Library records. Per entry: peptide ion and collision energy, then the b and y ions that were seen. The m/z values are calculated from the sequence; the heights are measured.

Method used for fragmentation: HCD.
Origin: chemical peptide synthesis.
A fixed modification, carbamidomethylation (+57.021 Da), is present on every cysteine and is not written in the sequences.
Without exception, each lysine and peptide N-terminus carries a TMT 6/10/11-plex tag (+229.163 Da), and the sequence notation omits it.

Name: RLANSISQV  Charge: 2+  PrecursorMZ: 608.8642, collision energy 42
118.09	9	y1
246.14	7	y2
333.18	4	y3
342.72	21	b4++
386.24	100	b5++
442.78	31	b6++
486.30	42	b7++
499.36	3	b2
550.32	17	b8++
570.39	5	b3
684.44	17	b4
771.47	46	b5
884.55	10	b6
971.58	12	b7
1099.64	3	b8

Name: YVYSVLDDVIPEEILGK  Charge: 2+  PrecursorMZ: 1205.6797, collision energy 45
376.28	22	y1
393.23	100	b1
433.30	37	y2
492.30	63	b2
546.38	20	y3
655.37	43	b3
659.47	10	y4
742.40	44	b4
788.51	4	y5
841.47	18	b5
954.55	6	b6
1014.60	25	y7
1069.58	13	b7
1184.60	45	b8

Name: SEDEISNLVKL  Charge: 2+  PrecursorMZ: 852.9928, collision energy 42
317.20	30	b1
446.24	27	b2
489.36	62	y2
561.27	100	b3
588.43	25	y3
690.31	70	b4
701.51	9	y4
787.45	5	b10++
803.40	25	b5
815.56	6	y5
890.43	18	b6
902.59	12	y6
1004.47	36	b7
1015.67	4	y7
1117.56	18	b8
1144.71	3	y8
1216.63	8	b9
1259.74	1	y9

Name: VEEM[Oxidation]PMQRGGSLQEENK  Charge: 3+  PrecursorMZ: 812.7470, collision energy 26
329.24	67	b1
376.28	73	y1
458.28	73	b2
490.32	73	y2
587.32	100	b3
619.36	60	y3
623.81	7	b8++
673.86	13	y10++
734.36	47	b4
737.89	7	y11++
748.40	67	y4
803.41	27	y12++
851.94	93	y13++
876.46	40	y5
925.46	13	y14++
962.45	13	b6
973.96	13	b15++
989.55	20	y6
989.98	7	y15++
1054.50	20	y16++
1076.58	13	y7
1133.60	20	y8
1190.62	53	y9

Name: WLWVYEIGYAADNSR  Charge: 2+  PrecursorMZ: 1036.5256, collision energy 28
175.12	10	y1
376.19	100	y3
416.25	94	b1
491.22	9	y4
529.33	94	b2
562.26	10	y5
633.30	7	y6
715.41	82	b3
796.36	12	y7
814.48	68	b4
853.38	41	y8
966.46	34	y9
977.54	15	b5
1095.51	16	y10
1106.59	25	b6
1219.67	21	b7
1258.57	45	y11
1357.64	23	y12
1543.72	14	y13
1656.80	11	y14

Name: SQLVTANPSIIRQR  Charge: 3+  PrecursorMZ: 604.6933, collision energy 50
175.12	23	y1
303.18	10	y2
317.20	28	b1
435.27	3	y7++
445.26	100	b2
459.28	1	y3
558.34	66	b3
572.36	1	y4
657.41	20	b4
755.45	10	b12++
758.46	8	b5
772.48	1	y6
829.50	3	b6
869.53	2	y7
943.54	2	b7

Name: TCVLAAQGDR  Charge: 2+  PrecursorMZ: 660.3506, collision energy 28
175.12	100	y1
331.22	31	b1
347.17	7	y3
475.23	5	y4
491.25	15	b2
546.26	12	y5
590.32	25	b3
617.30	16	y6
703.40	33	b4
730.38	22	y7
774.44	36	b5
829.45	10	y8
845.48	24	b6
973.53	17	b7
989.48	26	y9
1145.58	54	b9

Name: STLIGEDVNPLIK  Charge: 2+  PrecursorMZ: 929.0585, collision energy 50
317.20	65	b1
376.28	34	y1
418.25	100	b2
489.36	14	y2
531.33	66	b3
602.44	3	y3
644.42	22	b4
699.50	7	y4
701.44	11	b5
830.48	6	b6
945.51	23	b7
1044.58	1	b8
1158.62	1	b9